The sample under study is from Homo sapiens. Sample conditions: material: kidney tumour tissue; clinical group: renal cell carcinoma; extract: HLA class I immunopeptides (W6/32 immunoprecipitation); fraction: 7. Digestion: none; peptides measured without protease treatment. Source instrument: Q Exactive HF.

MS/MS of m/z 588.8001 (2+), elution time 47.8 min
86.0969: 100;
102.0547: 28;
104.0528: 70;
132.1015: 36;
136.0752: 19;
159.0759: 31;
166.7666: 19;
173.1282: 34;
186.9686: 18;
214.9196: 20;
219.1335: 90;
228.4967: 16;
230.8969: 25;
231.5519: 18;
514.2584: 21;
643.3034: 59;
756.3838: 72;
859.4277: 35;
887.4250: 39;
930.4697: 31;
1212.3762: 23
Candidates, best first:
* RELDELMASL | 0.99
Modifications: none | Error: +0.0 ppm | From protein: Paxillin (PXN, P49023) | Protein positions: 264-273 | Order not shown by the fragments: R1-D4
Assigned peaks: 86.0969: L/I immonium, 219.1335: y2, 756.3838: b6, 104.0528: M immonium, 643.3034: b5, 887.4250: b7, 132.1015: y1, 859.4277: a7, 159.0759: int(AS), 102.0547: E immonium, 514.2584: b4